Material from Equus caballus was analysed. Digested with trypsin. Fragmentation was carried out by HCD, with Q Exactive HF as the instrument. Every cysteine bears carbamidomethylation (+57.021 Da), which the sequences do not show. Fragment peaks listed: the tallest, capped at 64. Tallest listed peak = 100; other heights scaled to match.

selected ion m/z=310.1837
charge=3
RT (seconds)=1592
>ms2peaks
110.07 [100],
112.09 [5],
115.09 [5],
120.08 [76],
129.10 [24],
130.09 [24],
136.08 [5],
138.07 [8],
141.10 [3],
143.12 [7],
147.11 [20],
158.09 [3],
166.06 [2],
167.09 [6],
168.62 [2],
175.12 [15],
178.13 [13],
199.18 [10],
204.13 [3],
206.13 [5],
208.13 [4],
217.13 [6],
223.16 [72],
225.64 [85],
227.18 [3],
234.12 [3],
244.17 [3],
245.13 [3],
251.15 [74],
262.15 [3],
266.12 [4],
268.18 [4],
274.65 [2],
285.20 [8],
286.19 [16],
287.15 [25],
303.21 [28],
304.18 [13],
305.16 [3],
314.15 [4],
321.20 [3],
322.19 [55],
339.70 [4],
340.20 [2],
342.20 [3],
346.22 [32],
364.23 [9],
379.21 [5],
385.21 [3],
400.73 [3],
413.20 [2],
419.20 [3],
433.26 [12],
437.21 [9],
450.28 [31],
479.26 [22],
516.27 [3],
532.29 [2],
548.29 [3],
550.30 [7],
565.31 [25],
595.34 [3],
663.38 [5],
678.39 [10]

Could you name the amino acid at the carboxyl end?
Lysine [K].

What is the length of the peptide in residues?
A total of 7 residues.

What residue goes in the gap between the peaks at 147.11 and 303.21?
The gap is 156.10, which matches arginine (R), residue mass 156.10.

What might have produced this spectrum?
- HLLDFRK [98%]

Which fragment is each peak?
- 110.07: imm(H)
- 112.09: imm(R-NH3)
- 120.08: imm(F)
- 129.10: y1-H2O+
- 130.09: y1-NH3+
- 147.11: y1+
- 199.18: int(LL-CO)
- 217.13: y3-NH3++
- 223.16: a2+
- 225.64: y3++
- 227.18: int(LL)
- 251.15: b2+
- 274.65: y4-NH3++
- 285.20: y2-H2O+
- 286.19: y2-NH3+
- 303.21: y2+
- 304.18: prec-H2O+++
- 339.70: y5++
- 342.20: int(LLD)
- 346.22: b3-H2O+
- 364.23: b3+
- 419.20: int(DFR)
- 433.26: y3-NH3+
- 450.28: y3+
- 479.26: b4+
- 532.29: int(LDFR)
- 548.29: y4-NH3+
- 565.31: y4+
- 678.39: y5+

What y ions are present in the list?
y1, y2, y3, y4 and y5.

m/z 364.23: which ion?
That's b3+ at m/z 364.23, in other words the first 3 residues (HLL), charge 1+.

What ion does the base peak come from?
What appears at m/z 110.07 is imm(H), namely the immonium ion of histidine.

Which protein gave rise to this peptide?
Phospholipase A2 (PLA2G2A, A0A9L0RFD9), residues 117 to 123.